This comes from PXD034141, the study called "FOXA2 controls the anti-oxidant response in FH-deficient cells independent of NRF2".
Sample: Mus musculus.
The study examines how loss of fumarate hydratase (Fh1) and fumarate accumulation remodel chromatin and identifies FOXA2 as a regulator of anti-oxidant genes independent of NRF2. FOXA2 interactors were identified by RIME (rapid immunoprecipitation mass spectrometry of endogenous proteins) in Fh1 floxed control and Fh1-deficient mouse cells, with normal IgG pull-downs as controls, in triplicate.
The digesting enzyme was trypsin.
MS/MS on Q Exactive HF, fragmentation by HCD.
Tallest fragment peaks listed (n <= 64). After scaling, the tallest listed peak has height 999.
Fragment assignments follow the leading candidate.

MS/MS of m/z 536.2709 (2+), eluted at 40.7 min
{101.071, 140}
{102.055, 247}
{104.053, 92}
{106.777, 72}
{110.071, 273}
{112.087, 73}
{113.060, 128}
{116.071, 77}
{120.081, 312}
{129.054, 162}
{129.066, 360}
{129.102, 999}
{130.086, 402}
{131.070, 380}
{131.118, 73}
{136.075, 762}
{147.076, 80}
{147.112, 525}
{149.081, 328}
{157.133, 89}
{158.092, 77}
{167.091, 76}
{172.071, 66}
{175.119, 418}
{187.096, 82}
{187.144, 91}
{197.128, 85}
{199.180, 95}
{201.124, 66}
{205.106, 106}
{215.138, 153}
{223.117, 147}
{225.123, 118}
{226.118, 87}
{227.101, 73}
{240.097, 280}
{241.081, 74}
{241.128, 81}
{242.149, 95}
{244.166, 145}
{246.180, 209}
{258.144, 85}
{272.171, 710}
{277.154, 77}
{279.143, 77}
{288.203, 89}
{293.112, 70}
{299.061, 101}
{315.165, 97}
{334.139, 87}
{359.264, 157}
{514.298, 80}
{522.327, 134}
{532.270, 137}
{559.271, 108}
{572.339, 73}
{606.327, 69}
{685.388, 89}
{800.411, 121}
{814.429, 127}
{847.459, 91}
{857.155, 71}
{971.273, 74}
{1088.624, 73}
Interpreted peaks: {"129.102": "y(1)-H2O", "136.075": "immonium Y", "147.112": "y(1)", "130.086": "y(1)-NH3", "240.097": "b(2)-H2O", "102.055": "a(1)", "246.180": "y(2)", "359.264": "y(3)", "101.071": "immonium Q", "522.327": "y(4)", "814.429": "y(6)", "685.388": "y(5)", "241.081": "b(2)-NH3"}
Match: EQEYYLVK, secure
PTMs: none; Monoisotopic mass: 1070.5284 Da; Precursor error: -1.1 ppm; Intensity explained: 38%; Source protein: Histone-lysine N-methyltransferase SUV39H1 (Suv39h1, O54864); Position in protein: 56-63; Neutral mass: 1070.527 Da